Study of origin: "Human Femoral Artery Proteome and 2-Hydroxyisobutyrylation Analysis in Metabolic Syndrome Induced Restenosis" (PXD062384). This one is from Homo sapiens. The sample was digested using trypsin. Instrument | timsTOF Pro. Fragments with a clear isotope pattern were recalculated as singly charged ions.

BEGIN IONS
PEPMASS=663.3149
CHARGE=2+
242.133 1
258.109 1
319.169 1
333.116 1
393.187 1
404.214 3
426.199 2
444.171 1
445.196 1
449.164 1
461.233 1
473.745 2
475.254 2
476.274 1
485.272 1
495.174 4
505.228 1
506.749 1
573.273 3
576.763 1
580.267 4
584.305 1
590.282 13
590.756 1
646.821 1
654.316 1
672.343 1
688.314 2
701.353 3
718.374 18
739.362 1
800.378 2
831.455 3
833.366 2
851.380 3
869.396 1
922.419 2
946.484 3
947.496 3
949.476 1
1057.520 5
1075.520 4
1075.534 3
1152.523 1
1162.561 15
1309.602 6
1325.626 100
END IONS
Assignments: 404.214 = y3, 426.199 = b7++, 444.171 = int DAQE, 445.196 = int SEDL, 473.745 = y8++, 475.254 = y4, 495.174 = b4, 573.273 = y10-NH3++, 590.282 = y5, 654.316 = p-H2O++, 701.353 = y6-NH3, 718.374 = y6, 831.455 = y7, 833.366 = b7-H2O, 851.380 = b7, 922.419 = b8, 946.484 = y8, 1057.520 = y9-H2O, 1075.520 = y9, 1162.561 = y10, 1325.626 = p
Proposed peptides:
#1 YSEDLKDAQEK [99%]
Molecular formula: C56H88N14O23
Precursor mass error: +0.4 ppm
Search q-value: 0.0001
From protein: Isoform 2 of Tropomyosin alpha-4 chain (TPM4, P67936-2)
Protein's organism: Homo sapiens
Observed mass: 1324.615 Da
Order not fixed by the main ion series: Q9-K11